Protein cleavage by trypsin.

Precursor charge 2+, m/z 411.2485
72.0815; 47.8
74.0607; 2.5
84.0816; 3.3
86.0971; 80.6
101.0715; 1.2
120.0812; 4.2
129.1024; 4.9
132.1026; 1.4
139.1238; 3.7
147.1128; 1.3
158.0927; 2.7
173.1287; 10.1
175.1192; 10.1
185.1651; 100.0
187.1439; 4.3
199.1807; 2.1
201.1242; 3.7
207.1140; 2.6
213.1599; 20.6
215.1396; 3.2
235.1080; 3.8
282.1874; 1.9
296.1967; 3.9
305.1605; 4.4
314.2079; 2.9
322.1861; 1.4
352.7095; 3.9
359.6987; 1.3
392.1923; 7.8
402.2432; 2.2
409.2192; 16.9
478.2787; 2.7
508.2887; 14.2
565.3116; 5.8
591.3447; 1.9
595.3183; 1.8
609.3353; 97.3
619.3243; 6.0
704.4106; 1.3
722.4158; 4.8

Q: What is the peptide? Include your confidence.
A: VITVSFR [confident, 99%]

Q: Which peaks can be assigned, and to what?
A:
- 72.0815: immonium V
- 74.0607: immonium T
- 86.0971: immonium L/I
- 120.0812: immonium F
- 158.0927: y1-17
- 173.1287: internal-TV-28
- 175.1192: y1
- 185.1651: a2
- 187.1439: internal-IT-28
- 201.1242: internal-TV
- 207.1140: internal-SF-28
- 213.1599: b2
- 215.1396: internal-IT
- 235.1080: internal-SF
- 296.1967: b3-18
- 305.1605: y2-17
- 314.2079: b3
- 322.1861: y2
- 352.7095: y6-18^2
- 392.1923: y3-17
- 402.2432: precursor-18^2
- 409.2192: y3
- 508.2887: y4
- 609.3353: y5
- 704.4106: y6-18
- 722.4158: y6

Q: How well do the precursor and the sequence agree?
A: Using the theoretical m/z of 411.2476, one obtains an error of +2.1 ppm.

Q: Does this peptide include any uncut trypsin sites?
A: Count: 0.

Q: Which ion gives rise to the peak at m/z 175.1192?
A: m/z 175.1192 is assigned as y1, that is, the last residue (R), charge 1+.

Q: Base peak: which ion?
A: At m/z 185.1651: a2, corresponding to the first 2 residues (VI), charge 1+, minus CO.